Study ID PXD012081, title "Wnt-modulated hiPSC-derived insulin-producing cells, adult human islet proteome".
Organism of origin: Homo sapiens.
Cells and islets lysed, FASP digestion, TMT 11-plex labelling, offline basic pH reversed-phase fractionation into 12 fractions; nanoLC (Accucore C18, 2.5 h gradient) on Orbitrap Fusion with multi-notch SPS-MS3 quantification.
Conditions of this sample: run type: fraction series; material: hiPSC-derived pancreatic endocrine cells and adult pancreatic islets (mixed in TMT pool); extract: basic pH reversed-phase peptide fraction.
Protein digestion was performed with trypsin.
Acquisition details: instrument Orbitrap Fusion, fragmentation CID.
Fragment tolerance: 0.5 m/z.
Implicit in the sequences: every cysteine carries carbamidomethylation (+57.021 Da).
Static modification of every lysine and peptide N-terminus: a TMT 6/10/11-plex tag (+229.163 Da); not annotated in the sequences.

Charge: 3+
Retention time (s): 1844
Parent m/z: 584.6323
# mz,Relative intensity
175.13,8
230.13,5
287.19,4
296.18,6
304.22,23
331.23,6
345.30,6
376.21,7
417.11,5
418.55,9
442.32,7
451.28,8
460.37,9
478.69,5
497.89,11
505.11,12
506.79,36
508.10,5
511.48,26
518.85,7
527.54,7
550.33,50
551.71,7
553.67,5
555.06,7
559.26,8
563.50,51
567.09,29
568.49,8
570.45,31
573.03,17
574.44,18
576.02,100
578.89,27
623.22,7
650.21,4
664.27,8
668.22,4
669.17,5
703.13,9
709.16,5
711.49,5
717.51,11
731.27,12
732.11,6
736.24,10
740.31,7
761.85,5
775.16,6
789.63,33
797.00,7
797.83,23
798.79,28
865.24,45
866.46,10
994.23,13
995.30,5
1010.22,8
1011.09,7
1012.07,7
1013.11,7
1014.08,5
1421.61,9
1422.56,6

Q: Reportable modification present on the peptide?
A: Negative.

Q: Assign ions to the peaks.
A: y1 (175.13) | y3 (460.37) | y4 2+ (296.18) | y8 2+ (511.48) | y9 2+ (576.02) | y11 2+ (668.22) | b2 (418.55) | b5 (731.27) | b12 2+ (789.63) | y3-H2O (442.32) | y9-H2O 2+ (567.09) | b7-H2O 2+ (451.28) | b8-H2O 2+ (508.10) | y4-NH3 or a4 (574.44) | y12 or b11 (1421.61) | precursor-H2O 3+ (578.89) | b5 isotope (732.11)

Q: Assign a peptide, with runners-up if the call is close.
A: TSPSETSLEMERR
Chance of being right: 99%

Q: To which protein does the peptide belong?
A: Osmosensitive cation channel TMEM63C (TMEM63C, Q9P1W3), residues 90 to 102.